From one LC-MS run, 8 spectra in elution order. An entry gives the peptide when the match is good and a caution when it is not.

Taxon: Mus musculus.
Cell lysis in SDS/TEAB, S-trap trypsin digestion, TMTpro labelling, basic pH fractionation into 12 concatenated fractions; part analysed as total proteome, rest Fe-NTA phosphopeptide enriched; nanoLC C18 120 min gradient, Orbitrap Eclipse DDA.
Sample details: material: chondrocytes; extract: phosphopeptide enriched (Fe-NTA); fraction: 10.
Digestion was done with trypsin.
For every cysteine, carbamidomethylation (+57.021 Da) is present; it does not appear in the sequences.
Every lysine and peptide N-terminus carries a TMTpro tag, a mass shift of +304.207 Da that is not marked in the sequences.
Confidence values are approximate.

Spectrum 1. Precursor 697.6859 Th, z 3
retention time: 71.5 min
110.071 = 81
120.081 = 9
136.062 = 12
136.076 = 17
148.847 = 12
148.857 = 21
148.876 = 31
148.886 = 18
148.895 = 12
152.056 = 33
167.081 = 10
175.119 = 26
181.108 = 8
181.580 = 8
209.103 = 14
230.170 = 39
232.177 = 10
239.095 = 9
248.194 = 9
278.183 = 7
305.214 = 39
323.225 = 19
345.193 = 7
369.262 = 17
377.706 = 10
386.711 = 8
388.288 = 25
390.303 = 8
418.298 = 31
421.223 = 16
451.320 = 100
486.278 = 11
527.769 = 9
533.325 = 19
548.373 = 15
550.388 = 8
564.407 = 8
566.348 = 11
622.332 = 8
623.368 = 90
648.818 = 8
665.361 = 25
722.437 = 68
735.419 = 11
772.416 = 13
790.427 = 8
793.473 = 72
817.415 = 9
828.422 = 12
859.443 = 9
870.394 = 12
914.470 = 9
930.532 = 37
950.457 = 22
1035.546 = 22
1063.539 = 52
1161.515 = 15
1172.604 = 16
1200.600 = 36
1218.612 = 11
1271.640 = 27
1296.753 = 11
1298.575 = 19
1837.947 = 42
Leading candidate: LDS(ph)STCLHAVGDK
Confidence: fair, 65%
Runners-up: LDSS(ph)TCLHAVGDK (speculative, 30%)
The doubt is over which residue is modified.
Assigned peaks for the first candidate:
110.071 = 81 imm. H
120.081 = 9 ?
136.062 = 12 ?
136.076 = 17 ?
148.847 = 12 ?
148.857 = 21 ?
148.876 = 31 ?
148.886 = 18 ?
148.895 = 12 ?
152.056 = 33 ?
167.081 = 10 ?
175.119 = 26 ?
181.108 = 8 int(HA-CO)
181.580 = 8 ?
209.103 = 14 int(HA)
230.170 = 39 ?
232.177 = 10 ?
239.095 = 9 ?
248.194 = 9 ?
278.183 = 7 ?
305.214 = 39 tag ion
323.225 = 19 ?
345.193 = 7 ?
369.262 = 17 ?
377.706 = 10 ?
386.711 = 8 ?
388.288 = 25 ?
390.303 = 8 a1
418.298 = 31 b1
421.223 = 16 ?
451.320 = 100 y1
486.278 = 11 ?
527.769 = 9 ?
533.325 = 19 b2
548.373 = 15 ?
550.388 = 8 ?
564.407 = 8 ?
566.348 = 11 y2
622.332 = 8 ?
623.368 = 90 y3
648.818 = 8 ?
665.361 = 25 ?
722.437 = 68 y4
735.419 = 11 ?
772.416 = 13 ?
790.427 = 8 b5-H3PO4
793.473 = 72 y5
817.415 = 9 ?
828.422 = 12 ?
859.443 = 9 ?
870.394 = 12 b5-H2O
914.470 = 9 ?
930.532 = 37 y6
950.457 = 22 b6-H3PO4
1035.546 = 22 ?
1063.539 = 52 b7-H3PO4
1161.515 = 15 b7
1172.604 = 16 ?
1200.600 = 36 b8-H3PO4
1218.612 = 11 ?
1271.640 = 27 b9-H3PO4
1296.753 = 11 ?
1298.575 = 19 b8
1837.947 = 42 ?

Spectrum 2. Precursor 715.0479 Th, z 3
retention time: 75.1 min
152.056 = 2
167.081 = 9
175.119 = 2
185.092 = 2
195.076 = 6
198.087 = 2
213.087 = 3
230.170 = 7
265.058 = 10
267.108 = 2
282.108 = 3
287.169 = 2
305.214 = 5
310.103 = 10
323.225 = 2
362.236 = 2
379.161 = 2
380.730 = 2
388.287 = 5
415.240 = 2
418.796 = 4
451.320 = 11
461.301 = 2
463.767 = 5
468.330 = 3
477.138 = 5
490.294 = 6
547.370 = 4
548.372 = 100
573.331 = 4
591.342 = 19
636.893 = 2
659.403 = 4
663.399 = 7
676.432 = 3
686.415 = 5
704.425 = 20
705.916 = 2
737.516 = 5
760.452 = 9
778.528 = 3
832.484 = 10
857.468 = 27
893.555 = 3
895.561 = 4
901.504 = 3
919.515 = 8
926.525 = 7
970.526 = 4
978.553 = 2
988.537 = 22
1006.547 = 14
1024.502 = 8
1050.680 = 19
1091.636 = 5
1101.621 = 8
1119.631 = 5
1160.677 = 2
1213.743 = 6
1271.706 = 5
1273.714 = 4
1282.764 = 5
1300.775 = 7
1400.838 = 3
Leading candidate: GQTLQSSIPS(ph)PDPK
Confidence: firm, 99%
Modified residues: phosphorylation on S10
Calculated mass: 2142.1219 Da
Share of listed intensity explained: 65%
Order taken from the database: P9-S10
Assigned peaks:
152.056 = 2 ?
167.081 = 9 ?
175.119 = 2 ?
185.092 = 2 int(PD-CO)
195.076 = 6 ?
198.087 = 2 ?
213.087 = 3 int(PD)
230.170 = 7 ?
265.058 = 10 int(PS(ph))
267.108 = 2 ?
282.108 = 3 ?
287.169 = 2 ?
305.214 = 5 tag ion
310.103 = 10 ?
323.225 = 2 ?
362.236 = 2 b1
379.161 = 2 ?
380.730 = 2 y4^2
388.287 = 5 ?
415.240 = 2 y5-H3PO4^2
418.796 = 4 ?
451.320 = 11 y1
461.301 = 2 ?
463.767 = 5 y6-H3PO4^2
468.330 = 3 ?
477.138 = 5 int(PS(ph)PD)
490.294 = 6 b2
547.370 = 4 ?
548.372 = 100 y2
573.331 = 4 b3-H2O
591.342 = 19 b3
636.893 = 2 ?
659.403 = 4 ?
663.399 = 7 y3
676.432 = 3 a4
686.415 = 5 b4-H2O
704.425 = 20 b4
705.916 = 2 ?
737.516 = 5 ?
760.452 = 9 y4
778.528 = 3 ?
832.484 = 10 b5
857.468 = 27 ?
893.555 = 3 ?
895.561 = 4 ?
901.504 = 3 b6-H2O
919.515 = 8 b6
926.525 = 7 y6-H3PO4
970.526 = 4 ?
978.553 = 2 a7
988.537 = 22 b7-H2O
1006.547 = 14 b7
1024.502 = 8 y6
1050.680 = 19 ?
1091.636 = 5 a8
1101.621 = 8 b8-H2O
1119.631 = 5 b8
1160.677 = 2 ?
1213.743 = 6 ?
1271.706 = 5 ?
1273.714 = 4 ?
1282.764 = 5 ?
1300.775 = 7 ?
1400.838 = 3 ?

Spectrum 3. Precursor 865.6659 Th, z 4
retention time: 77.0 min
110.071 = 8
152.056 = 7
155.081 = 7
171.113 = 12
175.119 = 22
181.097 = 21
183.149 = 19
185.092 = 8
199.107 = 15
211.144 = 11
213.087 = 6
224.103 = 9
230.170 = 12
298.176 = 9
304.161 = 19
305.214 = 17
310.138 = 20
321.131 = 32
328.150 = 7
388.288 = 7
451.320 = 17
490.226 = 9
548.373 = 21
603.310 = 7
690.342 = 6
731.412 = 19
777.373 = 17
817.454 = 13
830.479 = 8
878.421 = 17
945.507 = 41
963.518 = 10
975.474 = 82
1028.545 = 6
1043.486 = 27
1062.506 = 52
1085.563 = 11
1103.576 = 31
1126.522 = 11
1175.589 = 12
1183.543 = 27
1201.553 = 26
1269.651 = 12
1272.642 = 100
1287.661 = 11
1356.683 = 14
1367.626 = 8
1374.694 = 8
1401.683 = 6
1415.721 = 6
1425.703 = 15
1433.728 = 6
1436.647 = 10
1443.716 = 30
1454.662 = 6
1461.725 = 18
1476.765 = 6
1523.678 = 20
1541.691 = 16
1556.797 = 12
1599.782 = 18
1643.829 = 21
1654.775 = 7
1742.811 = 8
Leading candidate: RSNS(ph)VDTGPSSSLSTPTEPLSPTSSLGEER
Confidence: fair, 70%
Runners-up: RS(ph)NSVDTGPSSSLSTPTEPLSPTSSLGEER (speculative, 30%)
The doubt is over which residue is modified.
Assigned peaks for the first candidate:
110.071 = 8 ?
152.056 = 7 ?
155.081 = 7 int(GP)
171.113 = 12 int(LG)
175.119 = 22 y1
181.097 = 21 int(TP-H2O)
183.149 = 19 int(PL-CO)
185.092 = 8 int(PS)
199.107 = 15 int(TP)
211.144 = 11 int(PL)
213.087 = 6 ?
224.103 = 9 ?
230.170 = 12 ?
298.176 = 9 int(PLS)
304.161 = 19 y2
305.214 = 17 tag ion
310.138 = 20 int(PTE-H2O)
321.131 = 32 ?
328.150 = 7 int(PTE)
388.288 = 7 ?
451.320 = 17 ?
490.226 = 9 y4
548.373 = 21 ?
603.310 = 7 y5
690.342 = 6 y6
731.412 = 19 b4-H3PO4
777.373 = 17 y7
817.454 = 13 ?
830.479 = 8 b5-H3PO4
878.421 = 17 y8
945.507 = 41 b6-H3PO4
963.518 = 10 ?
975.474 = 82 y9
1028.545 = 6 ?
1043.486 = 27 b6
1062.506 = 52 y10
1085.563 = 11 ?
1103.576 = 31 b8-H3PO4
1126.522 = 11 b7-H2O
1175.589 = 12 y11
1183.543 = 27 b8-H2O
1201.553 = 26 b8
1269.651 = 12 ?
1272.642 = 100 y12
1287.661 = 11 b10-H3PO4
1356.683 = 14 ?
1367.626 = 8 b10-H2O
1374.694 = 8 b11-H3PO4
1401.683 = 6 y13
1415.721 = 6 ?
1425.703 = 15 ?
1433.728 = 6 ?
1436.647 = 10 ?
1443.716 = 30 ?
1454.662 = 6 b11-H2O
1461.725 = 18 b12-H3PO4
1476.765 = 6 ?
1523.678 = 20 ?
1541.691 = 16 b12-H2O
1556.797 = 12 ?
1599.782 = 18 y15
1643.829 = 21 ?
1654.775 = 7 b13-H2O
1742.811 = 8 ?

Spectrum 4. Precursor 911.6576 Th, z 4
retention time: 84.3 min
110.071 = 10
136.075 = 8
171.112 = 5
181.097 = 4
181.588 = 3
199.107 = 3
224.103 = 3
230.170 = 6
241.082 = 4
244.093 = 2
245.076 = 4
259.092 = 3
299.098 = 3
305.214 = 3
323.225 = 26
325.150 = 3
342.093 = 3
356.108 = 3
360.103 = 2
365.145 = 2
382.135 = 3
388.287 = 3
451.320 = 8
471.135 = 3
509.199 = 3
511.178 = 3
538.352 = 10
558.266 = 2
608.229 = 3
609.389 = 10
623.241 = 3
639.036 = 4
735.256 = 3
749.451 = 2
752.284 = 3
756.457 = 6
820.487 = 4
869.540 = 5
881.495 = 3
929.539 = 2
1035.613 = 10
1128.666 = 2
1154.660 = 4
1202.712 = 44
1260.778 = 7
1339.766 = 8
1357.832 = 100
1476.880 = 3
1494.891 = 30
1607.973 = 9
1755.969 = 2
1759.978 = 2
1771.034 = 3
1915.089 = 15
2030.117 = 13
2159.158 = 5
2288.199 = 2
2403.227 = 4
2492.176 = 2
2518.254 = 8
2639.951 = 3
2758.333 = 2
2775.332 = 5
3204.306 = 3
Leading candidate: SGPTSDNEEEDDEEDGSYLHPS(ph)LFASK
Confidence: speculative, 25%
Runners-up: SGPTS(ph)DNEEEDDEEDGSYLHPSLFASK (speculative, 10%); SGPTSDNEEEDDEEDGSY(ph)LHPSLFASK (speculative, 10%); SGPT(ph)SDNEEEDDEEDGSYLHPSLFASK (speculative, 5%)
The doubt is over which residue is modified.
Assigned peaks for the first candidate:
110.071 = 10 imm. H
136.075 = 8 imm. Y
171.112 = 5 ?
181.097 = 4 ?
181.588 = 3 ?
199.107 = 3 ?
224.103 = 3 ?
230.170 = 6 ?
241.082 = 4 ?
244.093 = 2 ?
245.076 = 4 ?
259.092 = 3 ?
299.098 = 3 ?
305.214 = 3 tag ion
323.225 = 26 ?
325.150 = 3 ?
342.093 = 3 ?
356.108 = 3 ?
360.103 = 2 ?
365.145 = 2 ?
382.135 = 3 ?
388.287 = 3 ?
451.320 = 8 y1
471.135 = 3 ?
509.199 = 3 ?
511.178 = 3 ?
538.352 = 10 y2
558.266 = 2 ?
608.229 = 3 ?
609.389 = 10 y3
623.241 = 3 ?
639.036 = 4 ?
735.256 = 3 ?
749.451 = 2 ?
752.284 = 3 ?
756.457 = 6 y4
820.487 = 4 ?
869.540 = 5 y5
881.495 = 3 ?
929.539 = 2 ?
1035.613 = 10 y7-H3PO4
1128.666 = 2 ?
1154.660 = 4 ?
1202.712 = 44 ?
1260.778 = 7 ?
1339.766 = 8 ?
1357.832 = 100 ?
1476.880 = 3 ?
1494.891 = 30 ?
1607.973 = 9 ?
1755.969 = 2 ?
1759.978 = 2 ?
1771.034 = 3 ?
1915.089 = 15 ?
2030.117 = 13 ?
2159.158 = 5 ?
2288.199 = 2 ?
2403.227 = 4 ?
2492.176 = 2 ?
2518.254 = 8 ?
2639.951 = 3 ?
2758.333 = 2 ?
2775.332 = 5 ?
3204.306 = 3 ?

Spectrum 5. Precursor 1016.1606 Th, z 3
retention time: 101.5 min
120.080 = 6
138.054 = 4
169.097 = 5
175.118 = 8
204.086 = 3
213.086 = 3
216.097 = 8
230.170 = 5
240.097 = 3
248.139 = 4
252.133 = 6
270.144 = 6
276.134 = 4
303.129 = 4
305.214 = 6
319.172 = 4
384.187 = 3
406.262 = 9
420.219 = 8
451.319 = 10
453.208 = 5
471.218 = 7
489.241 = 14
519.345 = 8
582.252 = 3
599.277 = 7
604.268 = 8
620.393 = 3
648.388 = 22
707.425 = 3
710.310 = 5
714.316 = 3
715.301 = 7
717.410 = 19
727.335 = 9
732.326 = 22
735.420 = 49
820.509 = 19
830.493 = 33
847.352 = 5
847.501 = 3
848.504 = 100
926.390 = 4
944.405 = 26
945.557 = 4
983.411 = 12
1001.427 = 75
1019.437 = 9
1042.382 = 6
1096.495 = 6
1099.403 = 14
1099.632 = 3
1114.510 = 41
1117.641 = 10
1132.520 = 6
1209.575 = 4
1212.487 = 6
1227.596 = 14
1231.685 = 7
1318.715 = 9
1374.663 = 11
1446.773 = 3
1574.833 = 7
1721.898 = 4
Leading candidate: TLESLPATNSQQFILGPDQDS(ph)TGSR
Confidence: good, 95%
Modified residues: phosphorylation on S21
Calculated mass: 3045.4617 Da
Share of listed intensity explained: 86%
Order taken from the database: A7-T8, P17-S21, G23-S24
Assigned peaks:
120.080 = 6 imm. F
138.054 = 4 ?
169.097 = 5 int(PA)
175.118 = 8 y1
204.086 = 3 ?
213.086 = 3 int(PD)
216.097 = 8 int(TN)
230.170 = 5 ?
240.097 = 3 ?
248.139 = 4 int(QF-CO)
252.133 = 6 int(PAT-H2O)
270.144 = 6 int(PAT)
276.134 = 4 int(QF)
303.129 = 4 int(TNS)
305.214 = 6 tag ion
319.172 = 4 y3
384.187 = 3 int(PATN)
406.262 = 9 b1
420.219 = 8 y4
451.319 = 10 ?
453.208 = 5 ?
471.218 = 7 int(PATNS)
489.241 = 14 y5-H3PO4
519.345 = 8 b2
582.252 = 3 ?
599.277 = 7 int(PATNSQ)
604.268 = 8 y6-H3PO4
620.393 = 3 a3
648.388 = 22 b3
707.425 = 3 a4
710.310 = 5 ?
714.316 = 3 ?
715.301 = 7 ?
717.410 = 19 b4-H2O
727.335 = 9 ?
732.326 = 22 y7-H3PO4
735.420 = 49 b4
820.509 = 19 a5
830.493 = 33 b5-H2O
847.352 = 5 y8-H3PO4
847.501 = 3 ?
848.504 = 100 b5
926.390 = 4 ?
944.405 = 26 y9-H3PO4
945.557 = 4 b6
983.411 = 12 ?
1001.427 = 75 y10-H3PO4
1019.437 = 9 ?
1042.382 = 6 y9
1096.495 = 6 ?
1099.403 = 14 y10
1099.632 = 3 b8-H2O
1114.510 = 41 y11-H3PO4
1117.641 = 10 b8
1132.520 = 6 ?
1209.575 = 4 ?
1212.487 = 6 y11
1227.596 = 14 y12-H3PO4
1231.685 = 7 b9
1318.715 = 9 b10
1374.663 = 11 y13-H3PO4
1446.773 = 3 b11
1574.833 = 7 b12
1721.898 = 4 b13

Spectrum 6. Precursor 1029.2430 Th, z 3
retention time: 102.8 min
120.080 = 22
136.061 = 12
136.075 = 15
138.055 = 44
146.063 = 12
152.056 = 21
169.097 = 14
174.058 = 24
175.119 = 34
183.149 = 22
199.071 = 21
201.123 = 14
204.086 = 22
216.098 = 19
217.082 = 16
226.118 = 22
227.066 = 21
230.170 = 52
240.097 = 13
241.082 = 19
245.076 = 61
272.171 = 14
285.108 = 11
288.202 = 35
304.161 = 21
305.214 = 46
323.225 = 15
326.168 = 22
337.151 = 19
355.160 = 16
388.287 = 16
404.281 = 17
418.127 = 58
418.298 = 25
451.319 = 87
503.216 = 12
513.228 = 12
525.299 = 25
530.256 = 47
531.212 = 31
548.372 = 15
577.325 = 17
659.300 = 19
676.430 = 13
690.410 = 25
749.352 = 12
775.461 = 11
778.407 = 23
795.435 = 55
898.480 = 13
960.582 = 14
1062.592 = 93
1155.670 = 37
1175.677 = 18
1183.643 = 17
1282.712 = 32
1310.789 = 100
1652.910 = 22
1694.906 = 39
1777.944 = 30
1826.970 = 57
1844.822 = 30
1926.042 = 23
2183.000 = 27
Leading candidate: no confident match

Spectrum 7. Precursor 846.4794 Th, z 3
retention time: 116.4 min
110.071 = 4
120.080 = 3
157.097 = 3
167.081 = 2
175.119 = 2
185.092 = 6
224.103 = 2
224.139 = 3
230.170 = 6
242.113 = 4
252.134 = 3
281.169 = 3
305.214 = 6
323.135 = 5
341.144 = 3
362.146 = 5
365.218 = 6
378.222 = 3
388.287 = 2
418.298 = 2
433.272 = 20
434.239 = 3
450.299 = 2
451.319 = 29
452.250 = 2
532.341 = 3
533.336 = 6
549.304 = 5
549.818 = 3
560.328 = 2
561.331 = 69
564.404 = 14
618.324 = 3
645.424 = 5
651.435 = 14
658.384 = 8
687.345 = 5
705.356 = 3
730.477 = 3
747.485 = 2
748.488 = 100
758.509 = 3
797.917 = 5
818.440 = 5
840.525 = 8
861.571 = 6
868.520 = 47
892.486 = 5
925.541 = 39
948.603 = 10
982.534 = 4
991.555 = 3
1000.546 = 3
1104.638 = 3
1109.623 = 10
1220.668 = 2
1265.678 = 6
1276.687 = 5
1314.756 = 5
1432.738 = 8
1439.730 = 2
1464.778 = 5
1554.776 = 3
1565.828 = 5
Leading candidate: QQPPLGPSSS(ph)LLSLPSLK
Confidence: tentative, 55%
Runners-up: QQPPLGPSS(ph)SLLSLPSLK (tentative, 40%)
The doubt is over which residue is modified.
Assigned peaks for the first candidate:
110.071 = 4 ?
120.080 = 3 ?
157.097 = 3 int(PS-CO)
167.081 = 2 int(PS-H2O)
175.119 = 2 ?
185.092 = 6 int(PS)
224.103 = 2 int(GPS-H2O)
224.139 = 3 ?
230.170 = 6 ?
242.113 = 4 int(GPS)
252.134 = 3 ?
281.169 = 3 ?
305.214 = 6 tag ion
323.135 = 5 ?
341.144 = 3 ?
362.146 = 5 ?
365.218 = 6 int(PPLG)
378.222 = 3 ?
388.287 = 2 ?
418.298 = 2 ?
433.272 = 20 b1
434.239 = 3 ?
450.299 = 2 ?
451.319 = 29 y1
452.250 = 2 int(PLGPS)
532.341 = 3 ?
533.336 = 6 a2
549.304 = 5 int(PPLGPS)
549.818 = 3 ?
560.328 = 2 ?
561.331 = 69 b2
564.404 = 14 y2
618.324 = 3 ?
645.424 = 5 ?
651.435 = 14 y3
658.384 = 8 b3
687.345 = 5 ?
705.356 = 3 ?
730.477 = 3 y4-H2O
747.485 = 2 ?
748.488 = 100 y4
758.509 = 3 ?
797.917 = 5 ?
818.440 = 5 ?
840.525 = 8 a5
861.571 = 6 y5
868.520 = 47 b5
892.486 = 5 ?
925.541 = 39 b6
948.603 = 10 y6
982.534 = 4 ?
991.555 = 3 ?
1000.546 = 3 ?
1104.638 = 3 ?
1109.623 = 10 b8
1220.668 = 2 ?
1265.678 = 6 b10-H3PO4
1276.687 = 5 ?
1314.756 = 5 ?
1432.738 = 8 ?
1439.730 = 2 ?
1464.778 = 5 ?
1554.776 = 3 ?
1565.828 = 5 ?

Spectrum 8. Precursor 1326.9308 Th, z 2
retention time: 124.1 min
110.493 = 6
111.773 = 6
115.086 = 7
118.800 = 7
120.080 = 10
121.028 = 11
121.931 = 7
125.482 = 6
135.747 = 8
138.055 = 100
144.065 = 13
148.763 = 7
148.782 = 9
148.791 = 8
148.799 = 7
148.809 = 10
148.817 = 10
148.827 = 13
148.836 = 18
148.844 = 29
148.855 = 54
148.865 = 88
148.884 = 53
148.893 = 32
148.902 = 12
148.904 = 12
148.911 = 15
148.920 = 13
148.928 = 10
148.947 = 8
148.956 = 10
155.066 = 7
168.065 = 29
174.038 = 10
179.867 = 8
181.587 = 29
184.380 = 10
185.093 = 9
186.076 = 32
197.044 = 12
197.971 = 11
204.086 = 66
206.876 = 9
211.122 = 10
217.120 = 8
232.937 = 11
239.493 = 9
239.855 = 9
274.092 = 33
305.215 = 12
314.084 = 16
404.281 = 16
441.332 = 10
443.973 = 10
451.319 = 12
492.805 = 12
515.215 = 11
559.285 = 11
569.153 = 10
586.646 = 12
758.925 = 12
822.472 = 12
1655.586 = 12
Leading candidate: unidentified